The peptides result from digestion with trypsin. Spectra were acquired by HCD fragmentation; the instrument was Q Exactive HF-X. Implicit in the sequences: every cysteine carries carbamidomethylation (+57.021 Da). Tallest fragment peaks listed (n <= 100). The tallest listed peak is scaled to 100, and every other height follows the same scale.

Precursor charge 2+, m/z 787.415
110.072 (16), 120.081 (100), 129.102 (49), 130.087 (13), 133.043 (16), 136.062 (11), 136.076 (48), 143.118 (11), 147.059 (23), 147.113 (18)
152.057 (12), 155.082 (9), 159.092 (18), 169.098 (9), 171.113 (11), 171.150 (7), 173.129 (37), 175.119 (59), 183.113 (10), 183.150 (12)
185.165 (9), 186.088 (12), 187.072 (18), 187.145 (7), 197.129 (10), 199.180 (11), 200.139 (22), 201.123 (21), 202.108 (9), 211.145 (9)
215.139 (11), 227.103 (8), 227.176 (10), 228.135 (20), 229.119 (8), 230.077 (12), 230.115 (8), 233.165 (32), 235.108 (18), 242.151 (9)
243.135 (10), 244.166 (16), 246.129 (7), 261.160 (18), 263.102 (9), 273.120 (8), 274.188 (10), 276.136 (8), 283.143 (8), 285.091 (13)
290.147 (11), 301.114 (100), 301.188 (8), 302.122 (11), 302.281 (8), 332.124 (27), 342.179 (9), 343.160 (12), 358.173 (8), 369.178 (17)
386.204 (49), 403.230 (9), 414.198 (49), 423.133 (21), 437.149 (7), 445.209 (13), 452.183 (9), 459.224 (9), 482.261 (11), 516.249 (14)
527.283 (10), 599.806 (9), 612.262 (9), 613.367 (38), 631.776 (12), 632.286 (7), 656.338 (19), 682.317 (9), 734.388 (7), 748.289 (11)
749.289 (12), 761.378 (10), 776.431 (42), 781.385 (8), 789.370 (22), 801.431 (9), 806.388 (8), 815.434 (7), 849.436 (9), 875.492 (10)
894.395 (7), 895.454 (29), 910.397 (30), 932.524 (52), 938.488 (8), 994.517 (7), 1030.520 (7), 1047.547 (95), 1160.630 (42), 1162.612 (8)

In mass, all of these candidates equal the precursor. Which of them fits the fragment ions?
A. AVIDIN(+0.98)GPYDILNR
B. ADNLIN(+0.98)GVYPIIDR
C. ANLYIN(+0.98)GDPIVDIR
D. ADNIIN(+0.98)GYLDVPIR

It's B: ADNLIN(+0.98)GVYPIIDR. Matches among the b and y ions: 2 for A, 13 for B, 3 for C and 9 for D.

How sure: 0.99
Fragment ions: 136.076 = imm(Y); 175.119 = y_1+; 187.072 = b_2+; 273.120 = a_3+; 290.147 = y_2+; 301.114 = b_3+; 343.160 = int(DNL); 386.204 = y_3-NH3+; 403.230 = y_3+; 414.198 = b_4+; 527.283 = b_5+; 613.367 = y_5+; 776.431 = y_6+; 875.492 = y_7+; 932.524 = y_8+; 1030.520 = y_9-NH3+; 1047.547 = y_9+; 1160.630 = y_10+